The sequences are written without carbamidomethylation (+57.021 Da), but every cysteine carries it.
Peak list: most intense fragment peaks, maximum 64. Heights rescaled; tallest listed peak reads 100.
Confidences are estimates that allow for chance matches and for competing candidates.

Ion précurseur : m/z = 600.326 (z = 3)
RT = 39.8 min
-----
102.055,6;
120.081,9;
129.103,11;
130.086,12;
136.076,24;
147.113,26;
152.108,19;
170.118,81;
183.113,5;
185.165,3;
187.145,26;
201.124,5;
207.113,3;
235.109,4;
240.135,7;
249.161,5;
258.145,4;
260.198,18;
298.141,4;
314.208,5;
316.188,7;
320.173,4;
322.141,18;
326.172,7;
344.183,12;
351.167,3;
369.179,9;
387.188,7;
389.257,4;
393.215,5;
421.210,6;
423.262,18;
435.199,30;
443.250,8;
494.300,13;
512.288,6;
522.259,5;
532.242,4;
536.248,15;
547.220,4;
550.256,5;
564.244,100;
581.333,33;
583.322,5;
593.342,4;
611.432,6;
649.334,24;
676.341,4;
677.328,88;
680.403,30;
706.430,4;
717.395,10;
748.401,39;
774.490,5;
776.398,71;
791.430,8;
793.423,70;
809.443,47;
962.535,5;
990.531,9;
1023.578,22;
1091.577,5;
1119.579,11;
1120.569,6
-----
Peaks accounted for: 147.11 -> y1 | 260.20 -> y2 | 423.26 -> y3 | 494.30 -> y4 | 581.33 -> y5 | 680.40 -> y6 | 809.44 -> y7 | 1023.58 -> y8 | 512.29 -> y8++ | 320.17 -> b2 | 435.20 -> b3 | 564.24 -> b4 | 677.33 -> b5 | 776.40 -> b6 | 990.53 -> b7 | 1119.58 -> b8 | 129.10 -> y1-H2O | 130.09 -> y1-NH3 | 791.43 -> y7-H2O | 547.22 -> b4-NH3 | 536.25 -> a4 | 649.33 -> a5 | 748.40 -> a6 | 962.54 -> a7 | 1091.58 -> a8 | 207.11 -> AY-CO internal | 235.11 -> AY internal | 240.14 -> VSA-H2O internal | 258.15 -> VSA internal | 314.21 -> VK[+86.0368] internal | 316.19 -> K[+86.0368]E-CO internal | 322.14 -> SAY internal | 326.17 -> K[+86.0368]E-H2O internal | 344.18 -> K[+86.0368]E internal | 387.19 -> EVSA internal | 421.21 -> VSAY internal | 443.25 -> VK[+86.0368]E internal | 102.06 -> imm E | 136.08 -> imm Y
Candidate peptides:
1. RYDEIVK[+86.0368]EVSAYIK | 90%
Molecular formula: C82H131N19O26
Calculated mass: 1797.9513 Da
Share of listed intensity explained: 71%
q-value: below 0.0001
From protein: Elongation factor 1-alpha 2 (Eef1a2, P62631)
Species: Mus musculus
Observed mass: 1797.956 Da

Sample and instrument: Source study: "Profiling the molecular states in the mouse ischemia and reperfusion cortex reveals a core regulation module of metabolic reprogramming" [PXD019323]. The sample material stems from Mus musculus. Enzymatic digestion was performed using trypsin. Spectra from Q Exactive Plus, fragmentation method HCD.